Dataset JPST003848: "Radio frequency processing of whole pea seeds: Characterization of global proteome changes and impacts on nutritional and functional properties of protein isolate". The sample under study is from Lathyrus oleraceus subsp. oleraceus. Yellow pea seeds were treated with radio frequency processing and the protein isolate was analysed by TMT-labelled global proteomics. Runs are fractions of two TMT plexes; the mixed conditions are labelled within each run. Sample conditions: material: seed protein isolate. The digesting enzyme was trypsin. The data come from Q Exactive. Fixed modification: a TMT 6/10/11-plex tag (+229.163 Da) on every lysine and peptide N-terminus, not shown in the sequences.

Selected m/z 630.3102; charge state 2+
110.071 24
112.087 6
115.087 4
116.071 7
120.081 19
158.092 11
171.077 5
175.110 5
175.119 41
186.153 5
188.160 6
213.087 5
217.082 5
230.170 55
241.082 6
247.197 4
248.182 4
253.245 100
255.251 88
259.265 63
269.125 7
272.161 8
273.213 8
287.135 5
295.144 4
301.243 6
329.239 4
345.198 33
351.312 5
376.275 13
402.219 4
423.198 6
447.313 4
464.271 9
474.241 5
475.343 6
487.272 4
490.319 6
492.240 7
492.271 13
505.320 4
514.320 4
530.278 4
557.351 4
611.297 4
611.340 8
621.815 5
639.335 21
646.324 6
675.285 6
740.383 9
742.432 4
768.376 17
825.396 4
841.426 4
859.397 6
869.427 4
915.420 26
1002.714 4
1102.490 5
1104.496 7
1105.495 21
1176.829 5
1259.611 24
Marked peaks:
* 175.12 = y1 +R
* 492.24 = y4 +TSE
* 915.42 = y7 +FFE
* 345.20 = b1 +D
* 492.27 = b2 +F
* 639.34 = b3 +F
* 768.38 = b4 +E
* 869.43 = b5 +T
* 158.09 = y1-NH3
* 287.14 = y2-NH3
* 464.27 = a2
* 611.34 = a3
* 740.38 = a4
* 841.43 = a5
* 1259.61 = parent
* 112.09 = immonium R-NH3
* 120.08 = immonium F
* 230.17 = whole tag
ID: DFFETSER
Confidence: confident
Also possible: none close
Mods: only the fixed ones
Calculated monoisotopic mass: 1258.6033 Da
Protein match: 4-alpha-glucanotransferase (KIW84_032761, A0A9D4XZG1)
Neutral mass: 1258.606 Da